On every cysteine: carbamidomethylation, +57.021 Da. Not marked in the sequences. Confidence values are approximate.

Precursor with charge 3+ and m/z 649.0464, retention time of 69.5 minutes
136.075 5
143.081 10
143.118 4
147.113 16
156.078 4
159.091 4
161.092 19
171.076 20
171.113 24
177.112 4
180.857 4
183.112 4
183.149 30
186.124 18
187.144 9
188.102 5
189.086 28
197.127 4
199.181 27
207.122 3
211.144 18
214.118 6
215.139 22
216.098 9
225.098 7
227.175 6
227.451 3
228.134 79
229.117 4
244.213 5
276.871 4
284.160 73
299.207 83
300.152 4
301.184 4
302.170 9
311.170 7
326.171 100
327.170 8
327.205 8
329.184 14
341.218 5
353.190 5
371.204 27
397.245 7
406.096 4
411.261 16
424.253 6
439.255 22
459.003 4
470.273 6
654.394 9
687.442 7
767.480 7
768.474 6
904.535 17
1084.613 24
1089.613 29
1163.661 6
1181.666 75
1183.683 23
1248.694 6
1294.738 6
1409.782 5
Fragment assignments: 147.113 is y1 | 371.204 is y3 | 470.273 is y4 | 654.394 is y6 | 767.480 is y7 | 904.535 is y8 | 1089.613 is y10 | 189.086 is b2 | 302.170 is b3 | 353.190 is y3-H2O | 171.076 is b2-H2O | 284.160 is b3-H2O | 397.245 is b4-H2O | 161.092 is a2 | 311.170 is internal LNT-H2O | 329.184 is internal LNT | 341.218 is internal LLN
Assignment: STLLNTLLNAHLALVSHK
Chance of being right: 99%
Elemental formula: C87H149N25O25
Precursor mass error: +0.9 ppm
Cleavages seen: 9 of 17
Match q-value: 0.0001
Species: Helicobacter pylori
Precursor neutral mass: 1944.117 Da
Order not fixed by the main ion series: S1-T2, L4-L8, N9-A10, A13-L14, S16-H17

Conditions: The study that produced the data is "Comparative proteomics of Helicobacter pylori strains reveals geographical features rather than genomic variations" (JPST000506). Sample conditions: organism: Helicobacter pylori. Cleavage enzyme: trypsin.